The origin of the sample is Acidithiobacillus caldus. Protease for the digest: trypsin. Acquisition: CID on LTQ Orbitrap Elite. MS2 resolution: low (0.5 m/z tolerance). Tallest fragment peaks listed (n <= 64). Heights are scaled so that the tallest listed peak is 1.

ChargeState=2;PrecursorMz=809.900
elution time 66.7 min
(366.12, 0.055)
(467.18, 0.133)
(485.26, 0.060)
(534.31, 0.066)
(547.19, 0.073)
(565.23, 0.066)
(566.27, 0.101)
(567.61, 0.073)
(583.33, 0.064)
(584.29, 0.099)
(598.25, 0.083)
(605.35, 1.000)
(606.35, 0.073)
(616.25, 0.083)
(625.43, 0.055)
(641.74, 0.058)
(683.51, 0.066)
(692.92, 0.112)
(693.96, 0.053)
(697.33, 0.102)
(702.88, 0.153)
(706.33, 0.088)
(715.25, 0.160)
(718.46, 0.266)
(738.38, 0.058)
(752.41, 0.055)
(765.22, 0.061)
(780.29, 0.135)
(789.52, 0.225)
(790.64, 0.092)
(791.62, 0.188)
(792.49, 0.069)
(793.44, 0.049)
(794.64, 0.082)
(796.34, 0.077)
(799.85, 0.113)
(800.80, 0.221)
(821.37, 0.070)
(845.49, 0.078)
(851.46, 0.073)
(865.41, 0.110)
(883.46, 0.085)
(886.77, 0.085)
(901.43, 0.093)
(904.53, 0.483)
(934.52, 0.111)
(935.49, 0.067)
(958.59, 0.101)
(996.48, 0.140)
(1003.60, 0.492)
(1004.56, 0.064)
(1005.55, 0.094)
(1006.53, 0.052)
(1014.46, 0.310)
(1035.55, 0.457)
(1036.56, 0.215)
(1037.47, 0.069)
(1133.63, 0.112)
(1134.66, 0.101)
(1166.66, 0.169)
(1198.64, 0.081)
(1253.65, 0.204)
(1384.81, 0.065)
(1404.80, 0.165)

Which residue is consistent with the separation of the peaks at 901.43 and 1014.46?
Observed 113.03, residue mass 113.08, matched to leucine or isoleucine (L/I).

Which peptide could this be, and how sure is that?
YAMSYVDALPDFVK
Match probability: 99%
Could also be: none

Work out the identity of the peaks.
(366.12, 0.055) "b3"
(467.18, 0.133) "?"
(485.26, 0.060) "?"
(534.31, 0.066) "?"
(547.19, 0.073) "?"
(565.23, 0.066) "?"
(566.27, 0.101) "?"
(567.61, 0.073) "?"
(583.33, 0.064) "?"
(584.29, 0.099) "?"
(598.25, 0.083) "b5-H2O"
(605.35, 1.000) "y5"
(606.35, 0.073) "y5 13C"
(616.25, 0.083) "b5"
(625.43, 0.055) "?"
(641.74, 0.058) "?"
(683.51, 0.066) "?"
(692.92, 0.112) "y12++"
(693.96, 0.053) "?"
(697.33, 0.102) "b6-H2O"
(702.88, 0.153) "?"
(706.33, 0.088) "?"
(715.25, 0.160) "b6"
(718.46, 0.266) "y6"
(738.38, 0.058) "?"
(752.41, 0.055) "?"
(765.22, 0.061) "?"
(780.29, 0.135) "?"
(789.52, 0.225) "y7"
(790.64, 0.092) "y7 13C"
(791.62, 0.188) "?"
(792.49, 0.069) "?"
(793.44, 0.049) "?"
(794.64, 0.082) "?"
(796.34, 0.077) "?"
(799.85, 0.113) "?"
(800.80, 0.221) "precursor-H2O++"
(821.37, 0.070) "?"
(845.49, 0.078) "?"
(851.46, 0.073) "?"
(865.41, 0.110) "?"
(883.46, 0.085) "b8-H2O"
(886.77, 0.085) "?"
(901.43, 0.093) "b8"
(904.53, 0.483) "y8"
(934.52, 0.111) "?"
(935.49, 0.067) "?"
(958.59, 0.101) "?"
(996.48, 0.140) "b9-H2O"
(1003.60, 0.492) "y9"
(1004.56, 0.064) "y9 13C"
(1005.55, 0.094) "?"
(1006.53, 0.052) "?"
(1014.46, 0.310) "b9"
(1035.55, 0.457) "?"
(1036.56, 0.215) "?"
(1037.47, 0.069) "?"
(1133.63, 0.112) "?"
(1134.66, 0.101) "?"
(1166.66, 0.169) "y10"
(1198.64, 0.081) "?"
(1253.65, 0.204) "y11"
(1384.81, 0.065) "y12"
(1404.80, 0.165) "?"

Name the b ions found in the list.
b3, b5, b6, b8 and b9.

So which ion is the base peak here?
For m/z 605.35, the assignment is y5: the last 5 residues (PDFVK), charge 1+.